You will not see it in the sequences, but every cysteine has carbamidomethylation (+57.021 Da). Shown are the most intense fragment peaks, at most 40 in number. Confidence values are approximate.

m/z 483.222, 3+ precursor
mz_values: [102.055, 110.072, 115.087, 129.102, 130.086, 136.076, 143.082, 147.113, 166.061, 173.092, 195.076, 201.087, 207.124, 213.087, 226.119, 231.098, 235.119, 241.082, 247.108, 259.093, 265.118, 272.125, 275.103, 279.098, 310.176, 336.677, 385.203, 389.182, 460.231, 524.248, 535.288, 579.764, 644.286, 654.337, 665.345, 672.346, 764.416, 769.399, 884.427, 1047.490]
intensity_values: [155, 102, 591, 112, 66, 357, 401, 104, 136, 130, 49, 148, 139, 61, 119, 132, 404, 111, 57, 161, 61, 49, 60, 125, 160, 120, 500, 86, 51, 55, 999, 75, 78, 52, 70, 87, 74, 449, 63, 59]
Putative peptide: AAEEYDPHPQYK - 99%
Modifications: none; Calculated monoisotopic mass: 1446.6416 Da; Matched intensity: 92%; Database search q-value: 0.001; Protein: Ccp84Ad (Ccp84Ad, O97061); Protein positions: 52-63; Order not shown by the fragments: P9-Q10
What each peak is: 102.055 is immonium E, 110.072 is immonium H, 115.087 is a2, 129.102 is y1-H2O, 130.086 is y1-NH3, 136.076 is immonium Y, 143.082 is b2, 147.113 is y1, 173.092 is AE-CO internal, 201.087 is AE internal, 207.124 is PH-CO internal, 213.087 is DP internal, 226.119 is PQ internal, 231.098 is EE-CO internal, 235.119 is PH internal, 241.082 is EE-H2O internal, 259.093 is EE internal, 272.125 is b3, 279.098 is YD internal, 310.176 is y2, 336.677 is y5++, 385.203 is y6++, 389.182 is PQY internal, 460.231 is PHPQ internal, 524.248 is y8++, 535.288 is y4, 579.764 is y9-H2O++, 644.286 is y10-H2O++, 672.346 is y5, 769.399 is y6, 884.427 is y7, 1047.490 is y8

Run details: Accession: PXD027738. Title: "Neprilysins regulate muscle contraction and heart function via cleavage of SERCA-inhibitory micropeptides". Source organism: Drosophila melanogaster. Conditions of this sample: material: third instar larvae; genotype: mef2-Gal4 > UAS-Nep4A::roGFP (muscle overexpression of GFP-tagged Nep4); treatment: bait: Nep4A::roGFP; extract: anti-GFP pull-down, on-bead tryptic digest. The peptides come from proteins digested with trypsin. Measurements were performed with Q Exactive as the instrument.